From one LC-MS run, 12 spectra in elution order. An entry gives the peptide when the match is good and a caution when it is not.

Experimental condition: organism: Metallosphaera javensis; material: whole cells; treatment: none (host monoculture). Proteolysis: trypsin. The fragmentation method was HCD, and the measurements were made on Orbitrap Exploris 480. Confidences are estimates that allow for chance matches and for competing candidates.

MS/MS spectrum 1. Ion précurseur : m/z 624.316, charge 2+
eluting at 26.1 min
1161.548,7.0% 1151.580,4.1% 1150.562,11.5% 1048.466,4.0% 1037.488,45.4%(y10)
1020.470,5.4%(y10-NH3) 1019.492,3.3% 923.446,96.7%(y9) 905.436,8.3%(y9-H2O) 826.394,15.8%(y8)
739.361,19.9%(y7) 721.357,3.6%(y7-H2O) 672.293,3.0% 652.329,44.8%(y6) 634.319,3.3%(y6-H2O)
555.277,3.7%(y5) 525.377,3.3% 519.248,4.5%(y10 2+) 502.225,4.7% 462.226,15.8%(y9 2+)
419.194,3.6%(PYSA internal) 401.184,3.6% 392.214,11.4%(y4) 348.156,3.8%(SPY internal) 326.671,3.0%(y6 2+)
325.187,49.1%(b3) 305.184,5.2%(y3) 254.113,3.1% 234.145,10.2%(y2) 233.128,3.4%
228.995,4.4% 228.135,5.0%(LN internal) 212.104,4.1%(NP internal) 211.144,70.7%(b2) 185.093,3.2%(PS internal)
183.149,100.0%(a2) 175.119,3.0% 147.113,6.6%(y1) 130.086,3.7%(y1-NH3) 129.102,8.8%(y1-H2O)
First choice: PLNPSSPYSASK
Confidence in the match: 0.99
Cleavage: one end was not made by the enzyme

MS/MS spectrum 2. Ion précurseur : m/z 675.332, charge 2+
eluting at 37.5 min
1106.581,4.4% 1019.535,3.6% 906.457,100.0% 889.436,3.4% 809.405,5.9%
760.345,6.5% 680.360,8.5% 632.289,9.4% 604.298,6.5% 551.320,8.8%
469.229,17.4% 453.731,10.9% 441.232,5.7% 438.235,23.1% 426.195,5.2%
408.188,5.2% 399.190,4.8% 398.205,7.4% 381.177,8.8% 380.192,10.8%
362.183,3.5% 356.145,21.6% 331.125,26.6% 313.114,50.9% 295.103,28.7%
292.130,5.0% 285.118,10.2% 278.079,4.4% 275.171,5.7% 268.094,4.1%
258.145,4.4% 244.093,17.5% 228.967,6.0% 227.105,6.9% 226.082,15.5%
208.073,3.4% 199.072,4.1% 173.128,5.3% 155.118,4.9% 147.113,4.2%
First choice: not identified

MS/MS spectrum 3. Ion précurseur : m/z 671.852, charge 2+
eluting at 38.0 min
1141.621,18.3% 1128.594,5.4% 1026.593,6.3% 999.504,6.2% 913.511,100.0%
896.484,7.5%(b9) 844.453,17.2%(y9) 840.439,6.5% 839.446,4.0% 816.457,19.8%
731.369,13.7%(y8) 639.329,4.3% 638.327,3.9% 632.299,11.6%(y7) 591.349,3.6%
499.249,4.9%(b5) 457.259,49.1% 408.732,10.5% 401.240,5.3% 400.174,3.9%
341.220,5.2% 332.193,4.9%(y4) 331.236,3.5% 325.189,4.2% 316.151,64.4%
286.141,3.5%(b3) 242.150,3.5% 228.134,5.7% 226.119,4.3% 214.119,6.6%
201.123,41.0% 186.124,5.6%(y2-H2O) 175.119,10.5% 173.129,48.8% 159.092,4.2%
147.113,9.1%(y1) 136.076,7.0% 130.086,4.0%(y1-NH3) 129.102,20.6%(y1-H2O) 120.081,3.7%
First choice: GDINVIVGQN(+0.98)GAGK
Confidence in the match: 0.85

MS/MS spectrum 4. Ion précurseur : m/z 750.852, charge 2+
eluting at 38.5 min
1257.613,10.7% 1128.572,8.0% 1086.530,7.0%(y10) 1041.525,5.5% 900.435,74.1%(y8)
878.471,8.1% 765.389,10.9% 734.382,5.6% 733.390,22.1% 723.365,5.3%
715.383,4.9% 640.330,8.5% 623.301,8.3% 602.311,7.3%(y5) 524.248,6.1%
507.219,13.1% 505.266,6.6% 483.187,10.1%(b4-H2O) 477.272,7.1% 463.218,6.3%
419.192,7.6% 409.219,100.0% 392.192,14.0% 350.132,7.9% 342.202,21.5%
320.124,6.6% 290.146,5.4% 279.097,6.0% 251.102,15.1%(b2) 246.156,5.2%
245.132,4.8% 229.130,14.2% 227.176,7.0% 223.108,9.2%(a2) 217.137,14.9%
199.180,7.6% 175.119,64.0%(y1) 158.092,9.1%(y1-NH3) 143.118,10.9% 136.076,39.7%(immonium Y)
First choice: YSYSVPSNPAC(+57.02)VR picked at isotope +1
Confidence in the match: 0.85

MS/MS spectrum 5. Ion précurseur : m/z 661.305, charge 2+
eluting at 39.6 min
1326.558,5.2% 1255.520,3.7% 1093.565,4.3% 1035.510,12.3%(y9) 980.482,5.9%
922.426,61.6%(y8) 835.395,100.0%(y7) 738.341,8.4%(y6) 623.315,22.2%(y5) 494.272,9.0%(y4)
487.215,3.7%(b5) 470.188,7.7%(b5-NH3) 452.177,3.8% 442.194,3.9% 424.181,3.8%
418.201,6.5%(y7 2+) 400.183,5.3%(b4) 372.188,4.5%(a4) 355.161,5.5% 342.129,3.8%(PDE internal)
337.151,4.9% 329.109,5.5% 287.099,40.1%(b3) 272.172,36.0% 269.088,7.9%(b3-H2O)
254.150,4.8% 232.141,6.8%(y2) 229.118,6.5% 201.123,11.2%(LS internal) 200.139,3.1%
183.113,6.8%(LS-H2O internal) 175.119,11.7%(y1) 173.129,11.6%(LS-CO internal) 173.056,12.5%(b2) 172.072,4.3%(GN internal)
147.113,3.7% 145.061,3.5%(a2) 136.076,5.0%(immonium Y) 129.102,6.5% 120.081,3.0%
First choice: N(+0.98)GNLSPDEYVGR
Confidence in the match: 0.90
Other candidates: NGN(+0.98)LSPDEYVGR (prob. 0.10)
The doubt is over which residue is modified.

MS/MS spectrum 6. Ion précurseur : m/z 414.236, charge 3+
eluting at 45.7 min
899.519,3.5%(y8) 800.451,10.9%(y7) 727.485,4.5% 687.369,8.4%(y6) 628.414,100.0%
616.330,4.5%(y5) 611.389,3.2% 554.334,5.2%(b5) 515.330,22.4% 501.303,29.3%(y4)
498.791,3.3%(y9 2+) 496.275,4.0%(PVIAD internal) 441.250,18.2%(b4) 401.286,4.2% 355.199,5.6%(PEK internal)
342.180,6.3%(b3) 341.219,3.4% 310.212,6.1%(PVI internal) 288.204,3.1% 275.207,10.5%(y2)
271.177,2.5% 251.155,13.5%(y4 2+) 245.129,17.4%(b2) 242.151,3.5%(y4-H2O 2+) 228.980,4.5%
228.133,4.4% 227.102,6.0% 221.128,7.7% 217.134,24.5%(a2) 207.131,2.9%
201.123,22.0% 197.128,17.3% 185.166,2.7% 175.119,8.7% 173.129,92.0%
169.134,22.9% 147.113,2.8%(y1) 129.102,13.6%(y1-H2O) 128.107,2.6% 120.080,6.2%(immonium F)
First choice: PFPVIADPEKK
Confidence in the match: 0.99
Cleavage: one end was not made by the enzyme

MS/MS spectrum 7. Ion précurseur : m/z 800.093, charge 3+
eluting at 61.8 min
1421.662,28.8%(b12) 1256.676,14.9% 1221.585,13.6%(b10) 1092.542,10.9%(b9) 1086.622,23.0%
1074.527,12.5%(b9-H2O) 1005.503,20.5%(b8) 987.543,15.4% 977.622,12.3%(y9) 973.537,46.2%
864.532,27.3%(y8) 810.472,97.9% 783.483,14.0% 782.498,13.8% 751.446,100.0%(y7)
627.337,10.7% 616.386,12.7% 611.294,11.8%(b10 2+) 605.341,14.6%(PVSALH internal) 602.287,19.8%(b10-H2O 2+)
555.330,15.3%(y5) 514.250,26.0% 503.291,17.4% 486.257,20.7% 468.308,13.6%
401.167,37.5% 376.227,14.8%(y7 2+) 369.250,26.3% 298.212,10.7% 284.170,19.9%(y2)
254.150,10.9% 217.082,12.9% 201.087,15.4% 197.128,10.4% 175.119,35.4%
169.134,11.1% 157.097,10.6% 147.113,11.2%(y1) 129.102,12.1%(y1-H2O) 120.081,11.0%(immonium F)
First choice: EFIK(+14.02)DTWASEAEIIPVSALHK
Confidence in the match: 0.20
Other candidates: EFIKD(+14.02)TWASEAEIIPVSALHK (prob. 0.10); E(+14.02)FIKDTWASEAEIIPVSALHK (prob. 0.05)
The doubt is over which residue is modified.

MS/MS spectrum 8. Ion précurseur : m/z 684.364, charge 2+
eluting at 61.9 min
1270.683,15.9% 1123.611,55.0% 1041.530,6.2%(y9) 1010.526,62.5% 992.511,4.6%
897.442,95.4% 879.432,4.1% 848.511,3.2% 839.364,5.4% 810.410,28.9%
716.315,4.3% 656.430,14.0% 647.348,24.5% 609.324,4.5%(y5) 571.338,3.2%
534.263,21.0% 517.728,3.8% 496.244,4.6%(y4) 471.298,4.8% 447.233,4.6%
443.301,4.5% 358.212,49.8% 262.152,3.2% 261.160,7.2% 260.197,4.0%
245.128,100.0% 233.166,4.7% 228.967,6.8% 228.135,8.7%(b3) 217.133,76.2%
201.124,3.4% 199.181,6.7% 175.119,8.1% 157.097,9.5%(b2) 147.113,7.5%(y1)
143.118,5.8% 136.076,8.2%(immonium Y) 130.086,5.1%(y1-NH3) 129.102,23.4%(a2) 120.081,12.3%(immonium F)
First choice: GVAVN(+0.98)GFILYEGK
Confidence in the match: 0.70

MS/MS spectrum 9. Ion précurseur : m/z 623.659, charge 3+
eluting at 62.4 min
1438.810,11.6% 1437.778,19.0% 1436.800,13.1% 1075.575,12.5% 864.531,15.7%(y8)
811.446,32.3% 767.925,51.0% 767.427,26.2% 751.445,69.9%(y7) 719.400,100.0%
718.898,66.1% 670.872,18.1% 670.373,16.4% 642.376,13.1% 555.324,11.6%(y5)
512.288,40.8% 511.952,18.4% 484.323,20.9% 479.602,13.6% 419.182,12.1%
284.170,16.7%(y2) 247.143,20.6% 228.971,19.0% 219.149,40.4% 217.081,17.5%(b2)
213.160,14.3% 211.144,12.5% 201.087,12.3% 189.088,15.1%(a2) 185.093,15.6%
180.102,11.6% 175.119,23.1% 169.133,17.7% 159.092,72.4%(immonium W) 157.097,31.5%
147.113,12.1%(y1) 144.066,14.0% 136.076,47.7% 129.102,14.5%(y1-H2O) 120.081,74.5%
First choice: DTWASEAEIIPVSALHK picked at isotope +2
Confidence in the match: 0.90

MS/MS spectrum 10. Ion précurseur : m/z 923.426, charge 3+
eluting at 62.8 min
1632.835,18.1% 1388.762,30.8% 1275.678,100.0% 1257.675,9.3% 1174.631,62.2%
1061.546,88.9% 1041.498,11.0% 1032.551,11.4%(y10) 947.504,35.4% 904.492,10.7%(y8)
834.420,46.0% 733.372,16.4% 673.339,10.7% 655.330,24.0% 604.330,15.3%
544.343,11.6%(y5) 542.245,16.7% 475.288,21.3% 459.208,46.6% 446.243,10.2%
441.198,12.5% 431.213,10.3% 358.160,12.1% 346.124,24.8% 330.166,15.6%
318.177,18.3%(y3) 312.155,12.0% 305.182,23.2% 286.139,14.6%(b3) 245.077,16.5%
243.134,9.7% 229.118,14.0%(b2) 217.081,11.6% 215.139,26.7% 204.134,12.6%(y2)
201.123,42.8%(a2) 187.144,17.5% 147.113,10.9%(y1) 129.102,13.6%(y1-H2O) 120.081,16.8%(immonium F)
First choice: DLGFTGVHIGC(+57.02)DTSNC(+57.02)GAC(+57.02)TVLLNGK picked at isotope +2
Confidence in the match: 0.85
Other candidates: DLGFTGVHIGC(+57.02)DTSN(+0.98)C(+57.02)GAC(+57.02)TVLLNGK picked at isotope +1 (prob. 0.05)
Either deamidation, or the instrument picked a heavier isotope.

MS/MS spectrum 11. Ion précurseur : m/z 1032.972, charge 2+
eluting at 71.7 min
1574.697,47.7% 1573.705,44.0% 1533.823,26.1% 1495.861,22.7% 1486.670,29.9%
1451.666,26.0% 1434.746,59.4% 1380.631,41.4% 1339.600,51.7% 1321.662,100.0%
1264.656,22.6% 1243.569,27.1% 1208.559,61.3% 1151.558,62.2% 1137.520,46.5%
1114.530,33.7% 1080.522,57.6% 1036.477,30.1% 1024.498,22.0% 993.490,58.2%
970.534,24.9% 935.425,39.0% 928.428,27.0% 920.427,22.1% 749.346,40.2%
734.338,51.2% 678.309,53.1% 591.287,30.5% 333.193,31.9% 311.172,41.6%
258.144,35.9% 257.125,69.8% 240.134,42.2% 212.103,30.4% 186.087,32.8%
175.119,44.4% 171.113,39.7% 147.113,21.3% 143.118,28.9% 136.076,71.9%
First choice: none found

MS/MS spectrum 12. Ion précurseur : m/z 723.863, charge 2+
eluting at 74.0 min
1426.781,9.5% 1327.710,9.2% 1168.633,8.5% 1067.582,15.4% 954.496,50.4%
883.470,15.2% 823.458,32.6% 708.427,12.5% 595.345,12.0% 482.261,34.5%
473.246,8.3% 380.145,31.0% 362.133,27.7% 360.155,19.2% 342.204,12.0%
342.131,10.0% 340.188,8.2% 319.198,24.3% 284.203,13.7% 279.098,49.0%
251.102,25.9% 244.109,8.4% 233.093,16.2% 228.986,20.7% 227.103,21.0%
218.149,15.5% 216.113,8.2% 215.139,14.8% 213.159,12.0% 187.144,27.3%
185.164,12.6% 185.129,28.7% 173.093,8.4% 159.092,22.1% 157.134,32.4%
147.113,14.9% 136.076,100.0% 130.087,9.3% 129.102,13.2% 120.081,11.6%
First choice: no reliable match